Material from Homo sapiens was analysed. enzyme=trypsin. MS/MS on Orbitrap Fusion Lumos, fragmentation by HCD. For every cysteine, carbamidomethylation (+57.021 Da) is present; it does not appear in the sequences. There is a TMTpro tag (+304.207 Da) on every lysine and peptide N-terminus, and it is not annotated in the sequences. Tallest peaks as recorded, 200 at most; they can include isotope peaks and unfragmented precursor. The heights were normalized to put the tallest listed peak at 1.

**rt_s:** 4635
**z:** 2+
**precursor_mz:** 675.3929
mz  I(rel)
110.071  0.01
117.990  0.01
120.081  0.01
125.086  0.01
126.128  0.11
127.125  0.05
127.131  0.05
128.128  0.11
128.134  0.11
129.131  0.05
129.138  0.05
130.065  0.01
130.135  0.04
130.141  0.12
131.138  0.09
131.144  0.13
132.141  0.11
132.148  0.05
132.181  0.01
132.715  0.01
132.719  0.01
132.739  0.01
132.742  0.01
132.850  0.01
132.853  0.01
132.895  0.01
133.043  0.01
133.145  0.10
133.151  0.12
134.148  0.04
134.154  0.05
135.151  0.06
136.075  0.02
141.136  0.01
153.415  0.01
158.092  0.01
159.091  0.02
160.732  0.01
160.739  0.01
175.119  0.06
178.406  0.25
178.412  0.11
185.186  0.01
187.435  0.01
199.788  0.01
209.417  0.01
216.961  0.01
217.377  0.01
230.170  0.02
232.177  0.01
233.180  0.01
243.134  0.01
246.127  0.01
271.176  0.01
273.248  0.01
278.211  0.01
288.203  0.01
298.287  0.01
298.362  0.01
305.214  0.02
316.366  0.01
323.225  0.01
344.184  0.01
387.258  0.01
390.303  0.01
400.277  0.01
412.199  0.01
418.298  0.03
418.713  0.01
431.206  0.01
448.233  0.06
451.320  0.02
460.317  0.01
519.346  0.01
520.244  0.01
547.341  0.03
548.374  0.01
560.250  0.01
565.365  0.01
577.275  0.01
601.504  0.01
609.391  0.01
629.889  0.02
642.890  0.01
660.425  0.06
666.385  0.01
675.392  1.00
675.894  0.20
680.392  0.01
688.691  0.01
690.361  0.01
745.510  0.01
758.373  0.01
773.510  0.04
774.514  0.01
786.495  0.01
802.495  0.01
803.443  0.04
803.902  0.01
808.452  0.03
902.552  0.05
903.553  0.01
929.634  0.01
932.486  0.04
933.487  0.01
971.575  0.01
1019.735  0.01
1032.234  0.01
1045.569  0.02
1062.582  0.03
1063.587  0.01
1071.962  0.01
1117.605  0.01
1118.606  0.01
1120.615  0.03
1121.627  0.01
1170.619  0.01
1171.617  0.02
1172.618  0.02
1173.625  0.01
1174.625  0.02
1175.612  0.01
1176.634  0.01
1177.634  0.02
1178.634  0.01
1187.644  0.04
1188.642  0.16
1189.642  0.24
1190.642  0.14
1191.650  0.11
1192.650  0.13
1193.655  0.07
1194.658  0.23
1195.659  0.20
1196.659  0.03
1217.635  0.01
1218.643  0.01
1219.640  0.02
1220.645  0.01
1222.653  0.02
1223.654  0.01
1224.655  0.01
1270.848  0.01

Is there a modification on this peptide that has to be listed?
No, nothing to report.

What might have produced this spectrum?
LELLECIR
Match probability: 99%

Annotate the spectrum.
126.128 is tag reporter | 127.125 is tag reporter | 127.131 is tag reporter | 128.128 is tag reporter | 128.134 is tag reporter | 129.131 is tag reporter | 129.138 is tag reporter | 130.135 is tag reporter | 130.141 is tag reporter | 131.138 is tag reporter | 131.144 is tag reporter | 132.141 is tag reporter | 132.148 is tag reporter | 133.043 is Imm-C(cam) | 133.145 is tag reporter | 133.151 is tag reporter | 134.148 is tag reporter | 134.154 is tag reporter | 135.151 is tag reporter | 158.092 is y1-NH3 | 175.119 is y1 | 271.176 is y2-NH3 | 288.203 is y2 | 305.214 is intact tag | 390.303 is a1 | 418.298 is b1 | 431.206 is y3-NH3 | 448.233 is y3 | 519.346 is a2 | 547.341 is b2 | 560.250 is y4-NH3 | 577.275 is y4 | 660.425 is b3 | 666.385 is p-H2O^2+ | 675.392 is p^2+ | 675.894 is p^2+ isotope | 690.361 is y5 | 745.510 is a4 | 773.510 is b4 | 774.514 is b4 isotope | 803.443 is y6 | 902.552 is b5 | 903.553 is b5 isotope | 932.486 is y7 | 933.487 is y7 isotope | 1062.582 is b6 | 1063.587 is b6 isotope

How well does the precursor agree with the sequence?
With a calculated m/z of 675.3927, the error comes to +0.2 ppm.

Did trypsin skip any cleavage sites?
No missed cleavages.